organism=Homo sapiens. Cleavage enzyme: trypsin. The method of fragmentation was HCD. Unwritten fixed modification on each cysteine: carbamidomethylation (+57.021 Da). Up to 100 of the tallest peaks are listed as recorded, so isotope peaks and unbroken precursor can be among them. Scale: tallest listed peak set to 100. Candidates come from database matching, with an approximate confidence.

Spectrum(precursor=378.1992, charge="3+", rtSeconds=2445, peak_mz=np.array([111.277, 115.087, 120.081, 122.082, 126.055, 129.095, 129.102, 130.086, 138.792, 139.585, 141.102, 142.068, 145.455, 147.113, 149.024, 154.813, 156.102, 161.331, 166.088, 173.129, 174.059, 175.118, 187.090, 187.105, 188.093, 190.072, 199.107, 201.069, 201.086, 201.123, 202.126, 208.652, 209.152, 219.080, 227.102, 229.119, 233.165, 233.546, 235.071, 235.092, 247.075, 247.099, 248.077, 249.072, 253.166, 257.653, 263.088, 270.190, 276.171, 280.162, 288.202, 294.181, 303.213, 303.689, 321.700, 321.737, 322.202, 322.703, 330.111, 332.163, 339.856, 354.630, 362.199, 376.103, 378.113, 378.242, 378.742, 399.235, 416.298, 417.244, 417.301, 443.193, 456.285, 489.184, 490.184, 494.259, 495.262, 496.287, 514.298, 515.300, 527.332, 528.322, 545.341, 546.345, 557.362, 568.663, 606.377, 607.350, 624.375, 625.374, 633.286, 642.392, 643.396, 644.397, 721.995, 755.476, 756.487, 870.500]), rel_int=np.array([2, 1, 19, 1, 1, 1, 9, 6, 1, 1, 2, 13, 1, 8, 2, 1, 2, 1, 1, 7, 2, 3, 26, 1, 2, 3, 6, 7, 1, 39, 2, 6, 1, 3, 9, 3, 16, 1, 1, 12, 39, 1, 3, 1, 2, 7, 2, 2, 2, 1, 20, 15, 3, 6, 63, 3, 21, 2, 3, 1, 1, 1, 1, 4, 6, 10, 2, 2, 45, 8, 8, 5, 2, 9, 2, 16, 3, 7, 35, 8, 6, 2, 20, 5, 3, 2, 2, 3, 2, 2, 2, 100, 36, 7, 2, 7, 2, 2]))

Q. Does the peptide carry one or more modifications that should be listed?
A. Modifications to report: none.

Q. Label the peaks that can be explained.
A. 129.102 -> y1-H2O | 130.086 -> y1-NH3 | 147.113 -> y1 | 199.107 -> int. PE-CO | 201.123 -> int. DI-CO | 202.126 -> int. DI-CO isotope | 208.652 -> y3 2+ | 209.152 -> y3 2+ isotope | 219.080 -> int. MD-CO | 227.102 -> int. PE | 229.119 -> int. DI | 235.092 -> a2 | 247.075 -> int. MD | 248.077 -> int. MD isotope | 263.088 -> b2 | 270.190 -> int. IR | 303.213 -> y2 | 321.700 -> y5 2+ | 322.202 -> y5 2+ isotope | 322.703 -> y5 2+ 2nd isotope | 399.235 -> int. EIR | 416.298 -> y3 | 417.301 -> y3 isotope | 496.287 -> int. PEIR | 527.332 -> y4-H2O | 545.341 -> y4 | 546.345 -> y4 isotope | 642.392 -> y5 | 643.396 -> y5 isotope | 644.397 -> y5 2nd isotope | 755.476 -> y6 | 870.500 -> y7

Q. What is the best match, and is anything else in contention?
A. MMDIPEIRK, very high, 99%

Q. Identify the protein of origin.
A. Protein CMSS1 (CMSS1, Q9BQ75), residues 247 to 255.

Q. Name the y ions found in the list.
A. y1, y2, y3, y4, y5, y6 and y7.